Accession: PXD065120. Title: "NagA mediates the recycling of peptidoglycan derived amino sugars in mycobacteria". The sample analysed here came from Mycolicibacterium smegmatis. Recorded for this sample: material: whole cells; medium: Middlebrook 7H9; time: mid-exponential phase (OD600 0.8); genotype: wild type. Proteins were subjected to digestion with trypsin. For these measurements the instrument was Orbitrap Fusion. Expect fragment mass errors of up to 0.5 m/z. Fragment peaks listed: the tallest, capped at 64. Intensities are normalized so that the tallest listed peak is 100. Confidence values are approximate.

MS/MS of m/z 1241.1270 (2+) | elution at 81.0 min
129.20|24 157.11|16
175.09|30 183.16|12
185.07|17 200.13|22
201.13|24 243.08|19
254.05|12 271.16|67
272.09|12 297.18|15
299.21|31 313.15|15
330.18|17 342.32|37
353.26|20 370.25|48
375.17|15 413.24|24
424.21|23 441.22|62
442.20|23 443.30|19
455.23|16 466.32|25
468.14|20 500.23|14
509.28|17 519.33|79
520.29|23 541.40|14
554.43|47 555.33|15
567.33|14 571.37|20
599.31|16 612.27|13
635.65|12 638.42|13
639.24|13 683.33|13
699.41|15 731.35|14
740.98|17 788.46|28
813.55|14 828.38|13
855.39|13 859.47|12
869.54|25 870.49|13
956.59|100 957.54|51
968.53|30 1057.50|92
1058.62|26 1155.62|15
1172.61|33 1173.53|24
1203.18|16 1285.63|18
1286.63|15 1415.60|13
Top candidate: AAQVAIEEGVVELDTPAGPDGSTVR
Posterior probability: 99%
Mods: none
Molecular formula: C105H173N29O40
Error: -0.0 ppm
Intensity explained: 65%
Bond coverage: 17 of 24
Observed mass: 2480.239 Da
Order not fixed by the main ion series: A1-Q3, E8-G9, V11-E12, P19-D20, G21-S22, T23-V24
Explained peaks:
175.09: y1
375.17: y3
519.33: y5
731.35: y7
788.46: y8
859.47: y9
956.59: y10
1057.50: y11
1172.61: y12
1285.63: y13
271.16: b3
370.25: b4
441.22: b5
554.43: b6
683.33: b7
869.54: b9
968.53: b10
157.11: y1-H2O
353.26: b4-NH3
424.21: b5-NH3
342.32: a4
413.24: a5
442.20: b5 13C
520.29: y5 13C
555.33: b6 13C
870.49: b9 13C
957.54: y10 13C
1058.62: y11 13C
1173.53: y12 13C
1286.63: y13 13C